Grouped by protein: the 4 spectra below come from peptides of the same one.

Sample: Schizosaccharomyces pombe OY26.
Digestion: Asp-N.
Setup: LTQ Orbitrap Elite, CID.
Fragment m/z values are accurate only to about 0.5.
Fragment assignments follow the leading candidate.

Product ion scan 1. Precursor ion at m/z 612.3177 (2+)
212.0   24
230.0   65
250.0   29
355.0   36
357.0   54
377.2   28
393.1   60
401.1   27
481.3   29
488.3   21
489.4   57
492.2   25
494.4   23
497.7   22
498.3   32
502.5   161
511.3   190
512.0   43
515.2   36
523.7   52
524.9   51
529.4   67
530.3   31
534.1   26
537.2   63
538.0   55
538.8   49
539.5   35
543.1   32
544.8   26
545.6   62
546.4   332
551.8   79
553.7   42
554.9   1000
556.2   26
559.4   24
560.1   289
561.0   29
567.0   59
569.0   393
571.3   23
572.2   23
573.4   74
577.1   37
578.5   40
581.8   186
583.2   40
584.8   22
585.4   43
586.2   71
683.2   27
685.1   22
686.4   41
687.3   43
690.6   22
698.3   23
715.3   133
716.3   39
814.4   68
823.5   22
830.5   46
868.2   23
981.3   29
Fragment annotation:
546.4	y4
554.9	y8²⁺
230.0	b2 +DN
393.1	b3 +Y
492.2	b4 +V
560.1	b8²⁺
715.3	y5-NH3
212.0	b2-H2O
716.3	y5-NH3+i
Top hit: DNYVWKRRS
P(correct): 99%

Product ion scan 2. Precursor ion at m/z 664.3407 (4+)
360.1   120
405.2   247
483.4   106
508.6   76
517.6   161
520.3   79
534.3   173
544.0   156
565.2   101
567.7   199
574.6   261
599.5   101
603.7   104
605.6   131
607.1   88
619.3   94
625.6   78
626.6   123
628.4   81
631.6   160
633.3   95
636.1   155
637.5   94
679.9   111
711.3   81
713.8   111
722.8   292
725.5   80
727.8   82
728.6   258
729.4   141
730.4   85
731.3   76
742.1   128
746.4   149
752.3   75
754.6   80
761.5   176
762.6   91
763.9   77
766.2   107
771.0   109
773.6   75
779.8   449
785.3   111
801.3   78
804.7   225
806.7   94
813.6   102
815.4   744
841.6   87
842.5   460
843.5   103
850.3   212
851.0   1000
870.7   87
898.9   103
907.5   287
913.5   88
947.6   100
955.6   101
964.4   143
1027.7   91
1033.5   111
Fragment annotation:
405.2	y3 +VRM
534.3	y4 +E
761.5	y6 +NL
1033.5	y9 +GSK
779.8	y13²⁺
520.3	y13³⁺
815.4	y14²⁺ +A
1027.7	y18²⁺
360.1	b3 +DED
842.5	b7
955.6	b8 +L
947.6	b17²⁺
762.6	y6+i
843.5	b7+i
Top hit: DEDIKQLLAANC(+57.02)HIGSKNLEVRM
P(correct): 99%

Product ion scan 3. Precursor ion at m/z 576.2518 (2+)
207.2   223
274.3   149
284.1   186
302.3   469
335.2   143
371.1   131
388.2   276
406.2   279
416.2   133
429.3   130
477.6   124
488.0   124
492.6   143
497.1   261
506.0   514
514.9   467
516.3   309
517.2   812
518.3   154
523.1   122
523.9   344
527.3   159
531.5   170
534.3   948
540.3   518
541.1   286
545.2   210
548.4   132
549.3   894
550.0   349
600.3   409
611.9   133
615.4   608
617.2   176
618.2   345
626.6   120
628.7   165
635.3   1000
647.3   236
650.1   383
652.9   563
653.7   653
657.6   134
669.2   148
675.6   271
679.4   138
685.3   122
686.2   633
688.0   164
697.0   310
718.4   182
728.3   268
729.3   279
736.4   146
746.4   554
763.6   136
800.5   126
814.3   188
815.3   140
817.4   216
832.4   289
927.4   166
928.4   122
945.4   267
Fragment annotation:
207.2	y2 +TS
335.2	y3 +Q
406.2	y4 +A
534.3	y6 +GA
635.3	y7 +T
736.4	y8 +T
302.3	b2 +DW
416.2	b3 +N
517.2	b4 +T
618.2	b5 +T
746.4	b7 +GA
817.4	b8 +A
945.4	b9 +Q
832.4	y9-H2O
284.1	b2-H2O
600.3	b5-H2O
728.3	b7-H2O
729.3	b7-NH3
927.4	b9-H2O
647.3	a6
388.2	a3 or y4-H2O
718.4	y8-H2O or a7
518.3	b4+i
Top hit: DWNTTGAAQTS
P(correct): 99%

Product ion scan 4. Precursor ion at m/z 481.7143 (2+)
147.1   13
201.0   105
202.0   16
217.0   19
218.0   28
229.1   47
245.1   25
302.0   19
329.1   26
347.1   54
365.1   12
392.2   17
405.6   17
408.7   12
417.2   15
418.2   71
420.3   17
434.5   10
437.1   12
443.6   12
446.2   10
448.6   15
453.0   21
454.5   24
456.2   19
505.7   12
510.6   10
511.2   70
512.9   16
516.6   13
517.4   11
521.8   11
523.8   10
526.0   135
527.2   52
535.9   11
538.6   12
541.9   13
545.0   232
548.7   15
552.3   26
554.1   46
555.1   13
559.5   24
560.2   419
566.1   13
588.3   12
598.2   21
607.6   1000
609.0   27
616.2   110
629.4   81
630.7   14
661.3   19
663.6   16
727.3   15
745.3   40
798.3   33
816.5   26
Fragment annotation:
218.0	y2 +AQ
347.1	y3 +E
418.2	y4 +A
560.2	y6 +AA
616.2	b6
745.3	b7 +E
201.0	y2-NH3
329.1	y3-H2O
598.2	b6-H2O
798.3	b8-H2O
Top hit: DWTAAAEAQ
P(correct): 99%

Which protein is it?
Small ribosomal subunit protein uS2A (rps001, Q9Y7L8).

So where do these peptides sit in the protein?
DEDIKQLLAANCHIGSKNLEVRM (14-36), DNYVWKRRS (37-45), DWNTTGAAQTS (273-283), DWTAAAEAQ (284-292).

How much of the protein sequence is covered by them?
They cover 18% of the protein, 52 of its 292 residues.